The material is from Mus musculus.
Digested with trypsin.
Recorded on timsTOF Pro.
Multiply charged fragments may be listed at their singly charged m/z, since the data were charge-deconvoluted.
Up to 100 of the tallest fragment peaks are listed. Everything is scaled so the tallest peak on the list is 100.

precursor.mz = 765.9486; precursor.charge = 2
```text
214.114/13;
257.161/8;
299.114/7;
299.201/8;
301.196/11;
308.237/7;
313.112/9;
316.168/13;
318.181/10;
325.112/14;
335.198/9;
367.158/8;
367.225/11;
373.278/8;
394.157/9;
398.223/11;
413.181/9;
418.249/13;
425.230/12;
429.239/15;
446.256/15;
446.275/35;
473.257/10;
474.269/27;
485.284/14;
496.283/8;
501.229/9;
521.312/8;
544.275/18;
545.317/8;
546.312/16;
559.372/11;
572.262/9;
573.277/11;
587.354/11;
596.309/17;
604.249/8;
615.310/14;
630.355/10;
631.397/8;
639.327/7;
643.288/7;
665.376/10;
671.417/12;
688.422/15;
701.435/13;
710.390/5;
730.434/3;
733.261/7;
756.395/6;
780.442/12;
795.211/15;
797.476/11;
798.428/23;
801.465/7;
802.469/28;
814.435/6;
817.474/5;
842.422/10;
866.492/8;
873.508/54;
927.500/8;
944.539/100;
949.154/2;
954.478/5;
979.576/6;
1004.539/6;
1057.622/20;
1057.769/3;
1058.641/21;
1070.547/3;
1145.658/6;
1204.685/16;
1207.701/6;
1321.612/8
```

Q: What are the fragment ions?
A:
373.278: y3
559.372: y5
688.422: y6
802.469: y7
873.508: y8
944.539: y9
1057.622: y10
1204.685: y11
474.269: b5
587.354: b6
927.500: y9-NH3
446.275: a5

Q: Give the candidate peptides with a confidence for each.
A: GGVLFIAANESVLLK
P(correct): 99%

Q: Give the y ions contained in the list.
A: y3, y5, y6, y7, y8, y9, y10 and y11.

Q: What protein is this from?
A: Mannose-6-phosphate isomerase (Mpi, Q924M7), residues 393 to 407.